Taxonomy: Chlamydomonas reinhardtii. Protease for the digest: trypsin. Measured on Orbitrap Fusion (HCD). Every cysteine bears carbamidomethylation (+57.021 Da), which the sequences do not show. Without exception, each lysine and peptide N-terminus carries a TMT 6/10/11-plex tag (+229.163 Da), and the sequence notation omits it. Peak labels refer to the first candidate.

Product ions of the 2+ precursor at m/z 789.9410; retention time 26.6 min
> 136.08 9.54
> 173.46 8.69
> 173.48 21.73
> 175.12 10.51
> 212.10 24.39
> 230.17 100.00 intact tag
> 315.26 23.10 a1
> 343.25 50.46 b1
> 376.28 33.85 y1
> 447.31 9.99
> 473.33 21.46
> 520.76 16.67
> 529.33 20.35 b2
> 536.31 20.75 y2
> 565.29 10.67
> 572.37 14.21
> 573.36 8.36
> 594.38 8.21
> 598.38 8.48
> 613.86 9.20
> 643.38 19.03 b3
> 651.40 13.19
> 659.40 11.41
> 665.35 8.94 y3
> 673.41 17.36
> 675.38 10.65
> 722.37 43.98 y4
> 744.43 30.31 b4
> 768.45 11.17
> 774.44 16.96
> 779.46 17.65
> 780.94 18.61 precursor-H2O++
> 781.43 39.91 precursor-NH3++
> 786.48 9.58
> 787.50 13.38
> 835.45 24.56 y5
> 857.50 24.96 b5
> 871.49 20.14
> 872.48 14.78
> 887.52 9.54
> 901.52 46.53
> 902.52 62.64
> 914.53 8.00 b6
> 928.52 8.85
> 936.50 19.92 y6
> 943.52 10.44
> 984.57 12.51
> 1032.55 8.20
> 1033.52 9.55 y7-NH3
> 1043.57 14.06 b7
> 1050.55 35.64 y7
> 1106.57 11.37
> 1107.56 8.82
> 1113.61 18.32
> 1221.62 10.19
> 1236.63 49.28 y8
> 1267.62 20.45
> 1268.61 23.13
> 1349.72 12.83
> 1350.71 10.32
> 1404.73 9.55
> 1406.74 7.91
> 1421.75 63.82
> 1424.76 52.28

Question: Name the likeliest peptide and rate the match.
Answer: LWNTLGECK
Confidence in the match: secure, 99%
Alternative assignments: -

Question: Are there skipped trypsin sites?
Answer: Count: 0.